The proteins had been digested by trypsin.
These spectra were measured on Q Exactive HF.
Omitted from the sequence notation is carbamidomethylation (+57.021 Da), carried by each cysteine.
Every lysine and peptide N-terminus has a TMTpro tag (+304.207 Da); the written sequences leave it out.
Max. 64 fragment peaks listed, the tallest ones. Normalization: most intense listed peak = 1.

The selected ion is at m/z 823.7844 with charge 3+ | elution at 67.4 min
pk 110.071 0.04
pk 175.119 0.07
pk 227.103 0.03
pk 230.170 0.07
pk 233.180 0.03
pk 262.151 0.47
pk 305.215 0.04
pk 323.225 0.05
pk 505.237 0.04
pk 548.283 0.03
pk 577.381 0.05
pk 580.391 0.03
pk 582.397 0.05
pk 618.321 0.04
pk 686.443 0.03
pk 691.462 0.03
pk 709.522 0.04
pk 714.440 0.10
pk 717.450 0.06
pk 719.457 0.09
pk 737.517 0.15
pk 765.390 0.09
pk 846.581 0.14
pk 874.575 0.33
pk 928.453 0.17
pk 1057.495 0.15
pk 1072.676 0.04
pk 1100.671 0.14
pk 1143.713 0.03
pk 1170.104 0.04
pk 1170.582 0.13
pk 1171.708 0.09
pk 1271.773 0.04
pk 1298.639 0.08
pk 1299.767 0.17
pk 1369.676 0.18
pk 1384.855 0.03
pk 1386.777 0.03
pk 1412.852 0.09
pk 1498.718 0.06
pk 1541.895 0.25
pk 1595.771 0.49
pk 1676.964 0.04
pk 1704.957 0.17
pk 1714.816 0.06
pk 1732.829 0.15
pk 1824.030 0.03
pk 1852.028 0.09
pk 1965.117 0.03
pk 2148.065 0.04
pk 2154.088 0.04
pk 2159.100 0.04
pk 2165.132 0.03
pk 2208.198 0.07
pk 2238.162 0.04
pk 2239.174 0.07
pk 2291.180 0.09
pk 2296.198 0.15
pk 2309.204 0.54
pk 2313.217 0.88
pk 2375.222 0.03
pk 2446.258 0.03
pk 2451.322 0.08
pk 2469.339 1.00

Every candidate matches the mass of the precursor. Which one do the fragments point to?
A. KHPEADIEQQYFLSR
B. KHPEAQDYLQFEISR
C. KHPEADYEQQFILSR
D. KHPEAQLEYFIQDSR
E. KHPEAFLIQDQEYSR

D = KHPEAQLEYFIQDSR. Matched b and y ions: 12 for A, 14 for B, 12 for C, 24 for D and 12 for E.

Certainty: secure, 99%
Peaks accounted for:
y1: 175.119
y2: 262.151
y4: 505.237
y5: 618.321
y6: 765.390
y7: 928.453
y8: 1057.495
y9: 1170.582
y10: 1298.639
y11: 1369.676
y12: 1498.718
y13: 1595.771
y14: 1732.829
b1: 737.517
b2: 874.575
b4: 1100.671
b5: 1171.708
b6: 1299.767
b7: 1412.852
b8: 1541.895
b9: 1704.957
b10: 1852.028
b11: 1965.117
b13: 2208.198
y14-H2O: 1714.816
a1: 709.522
a2: 846.581
a4: 1072.676
a5: 1143.713
a6: 1271.773
a7: 1384.855
a9: 1676.964
a10: 1824.030
prec: 2469.339
internal-PE: 227.103
H immonium: 110.071
whole tag: 305.215